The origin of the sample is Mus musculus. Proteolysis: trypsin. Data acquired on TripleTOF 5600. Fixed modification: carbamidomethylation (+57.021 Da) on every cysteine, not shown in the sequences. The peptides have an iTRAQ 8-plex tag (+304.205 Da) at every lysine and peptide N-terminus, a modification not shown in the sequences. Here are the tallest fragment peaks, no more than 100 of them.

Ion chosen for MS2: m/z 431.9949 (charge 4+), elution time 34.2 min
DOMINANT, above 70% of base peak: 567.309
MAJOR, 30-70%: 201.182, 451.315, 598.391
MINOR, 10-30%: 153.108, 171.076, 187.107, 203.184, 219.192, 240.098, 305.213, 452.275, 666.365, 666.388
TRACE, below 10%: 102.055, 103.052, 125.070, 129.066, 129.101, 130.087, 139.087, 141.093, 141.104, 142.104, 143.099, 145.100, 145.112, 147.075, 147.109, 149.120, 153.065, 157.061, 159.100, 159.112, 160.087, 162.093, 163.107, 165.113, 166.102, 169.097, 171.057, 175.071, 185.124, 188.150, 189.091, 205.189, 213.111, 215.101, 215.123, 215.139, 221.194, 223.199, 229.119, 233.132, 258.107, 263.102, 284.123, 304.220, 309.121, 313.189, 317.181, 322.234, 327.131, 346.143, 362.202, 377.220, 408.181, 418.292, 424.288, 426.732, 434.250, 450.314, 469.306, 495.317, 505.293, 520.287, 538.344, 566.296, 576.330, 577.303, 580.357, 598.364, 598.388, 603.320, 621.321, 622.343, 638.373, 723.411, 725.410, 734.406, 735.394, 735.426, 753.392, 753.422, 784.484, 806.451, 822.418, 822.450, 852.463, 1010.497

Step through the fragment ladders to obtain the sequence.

The 4+ precursor ion, m/z 431.9949, has neutral mass 1723.950 Da.

Take water plus a proton (19.018) as the start and read the y series from the C-terminus:
y1 451.315: +432.297 = K(+304.21)
y2 598.388: +147.073 = F
y 784.484: +186.096 = possibly W, or S + V (order not shown)
What is left from the last y ion to MH+: 940.47 = a stretch of undetermined residues

b series read N-terminus first; origin at a proton (1.007):
b1 452.275: +451.268 = F with the terminal +304.21
b2 567.309: +115.034 = D
b3 666.388: +99.079 = V
b4 753.422: +87.034 = S

Joining the ladders at b 753.422 and y 784.484: 188.06 = possibly G + M (order not shown)

Partial sequence: FDVS[gap 188.06][gap 186.096]FK.

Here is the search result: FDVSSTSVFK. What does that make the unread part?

ST accounts for the 188.06 gap (calc. 188.080).
SV accounts for the 186.096 gap (calc. 186.100).
The whole peptide comes to 1723.961 Da, against 1723.950 measured.

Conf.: very strong
Assigned peaks: b2 at 567.31; y1 at 451.32; b1 at 452.28; b3 at 666.39; intact tag at 305.21; b4-18 at 735.39; a1 at 424.29; b5-18 at 822.42; b7-18 at 1010.50; a3 at 638.37; y2 at 598.39; y4 at 784.48; b4 at 753.42; a4 at 725.41